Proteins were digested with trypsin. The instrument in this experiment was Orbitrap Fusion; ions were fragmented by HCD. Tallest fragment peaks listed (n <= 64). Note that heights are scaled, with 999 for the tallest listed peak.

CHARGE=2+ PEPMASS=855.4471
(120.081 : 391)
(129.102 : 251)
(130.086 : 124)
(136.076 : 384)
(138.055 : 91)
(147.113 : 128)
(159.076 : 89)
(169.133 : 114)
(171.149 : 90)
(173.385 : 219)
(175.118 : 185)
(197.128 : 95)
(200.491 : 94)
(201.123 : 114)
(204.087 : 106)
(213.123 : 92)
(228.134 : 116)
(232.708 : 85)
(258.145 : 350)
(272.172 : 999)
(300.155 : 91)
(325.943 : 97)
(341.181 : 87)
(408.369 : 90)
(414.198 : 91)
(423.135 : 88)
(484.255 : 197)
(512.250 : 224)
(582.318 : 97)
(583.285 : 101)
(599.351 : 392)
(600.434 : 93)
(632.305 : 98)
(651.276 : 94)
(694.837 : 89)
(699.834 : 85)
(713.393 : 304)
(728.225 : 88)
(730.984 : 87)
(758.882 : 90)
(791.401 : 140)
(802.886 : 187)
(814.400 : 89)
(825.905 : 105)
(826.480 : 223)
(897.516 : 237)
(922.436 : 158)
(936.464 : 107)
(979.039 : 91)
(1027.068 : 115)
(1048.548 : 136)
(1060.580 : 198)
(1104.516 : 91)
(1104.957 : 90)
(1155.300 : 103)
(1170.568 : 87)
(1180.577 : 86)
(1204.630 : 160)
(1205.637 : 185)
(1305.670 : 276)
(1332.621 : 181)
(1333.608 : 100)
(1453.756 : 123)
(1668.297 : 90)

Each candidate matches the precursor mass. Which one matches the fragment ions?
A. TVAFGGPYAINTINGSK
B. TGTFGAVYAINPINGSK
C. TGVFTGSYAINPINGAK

Option C.

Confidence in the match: confident, 99%
Assigned peaks: 120.081 (imm F); 129.102 (y1-H2O); 130.086 (y1-NH3); 136.076 (imm Y); 147.113 (y1); 159.076 (b2); 201.123 (y2-NH3); 258.145 (b3); 599.351 (y6); 632.305 (b7-H2O); 713.393 (y7); 826.480 (y8); 897.516 (y9); 1060.580 (y10); 1204.630 (y12); 1205.637 (y12 M+1); 1305.670 (y13)